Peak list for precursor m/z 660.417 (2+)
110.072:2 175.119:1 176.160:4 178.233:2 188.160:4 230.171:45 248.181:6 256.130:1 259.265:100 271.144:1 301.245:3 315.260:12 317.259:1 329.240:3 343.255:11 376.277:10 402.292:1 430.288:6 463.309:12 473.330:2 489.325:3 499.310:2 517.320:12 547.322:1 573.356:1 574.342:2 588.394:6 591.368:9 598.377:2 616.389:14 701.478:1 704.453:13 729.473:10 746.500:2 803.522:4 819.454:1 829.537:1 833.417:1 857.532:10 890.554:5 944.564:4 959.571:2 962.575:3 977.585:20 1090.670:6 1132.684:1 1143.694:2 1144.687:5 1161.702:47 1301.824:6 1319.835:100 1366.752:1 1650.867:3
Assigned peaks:
precursor 1319.835
whole tag 230.171
y7 977.585
b4 616.389
y4 704.453
b3 517.320
y2 463.309
a1 315.260
b1 343.255
b5 729.473
y1 376.277
b6 857.532
y3 591.368
a4 588.394
b2 430.288
y6 890.554
y5 803.522
b7 944.564
a3 489.325
b3-H2O 499.310
y3-NH3 574.342
b4-H2O 598.377
y7-H2O 959.571
a6 829.537
a5 701.478
y3-H2O 573.356
a2 402.292
Match: [TMT6plex]-ISSVLQSK[TMT6plex]
Assignment confidence: confident
Share of listed intensity explained: 60%
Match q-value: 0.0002
Organism: Bacillus subtilis
Precursor neutral mass: 1318.819 Da

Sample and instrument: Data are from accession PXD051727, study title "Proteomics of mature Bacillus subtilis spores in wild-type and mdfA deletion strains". Source organism: Bacillus subtilis PY79. Recorded for this sample: strain: PY79; material: mature spores; extract: high pH reversed-phase peptide fraction; fraction: 7. For digestion, trypsin was used. The peptides were measured on Orbitrap Fusion.